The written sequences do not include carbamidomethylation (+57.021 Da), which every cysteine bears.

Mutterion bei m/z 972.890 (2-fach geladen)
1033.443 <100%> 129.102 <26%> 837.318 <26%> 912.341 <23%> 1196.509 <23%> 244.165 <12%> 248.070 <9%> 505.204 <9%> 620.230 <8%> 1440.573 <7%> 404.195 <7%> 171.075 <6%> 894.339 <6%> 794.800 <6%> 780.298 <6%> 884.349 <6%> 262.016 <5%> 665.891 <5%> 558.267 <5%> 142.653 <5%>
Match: SCKEDEYPVGSECCPK - very strong
Modified residues: only the fixed ones
Elemental formula: C78H121N21O31S3
Matched intensity: 89%
Backbone bonds with an ion: 9 of 15
Taxon: Homo sapiens
Matched peaks: 1033.443 is y9; 129.102 is y1-H2O; 837.318 is y7; 912.341 is b7; 1196.509 is y10; 244.165 is y2; 248.070 is b2; 505.204 is b4; 620.230 is b5; 1440.573 is y12; 404.195 is y3; 894.339 is b7-H2O; 780.298 is y6; 884.349 is a7

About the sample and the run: Biological source: Homo sapiens. Fragmented using HCD.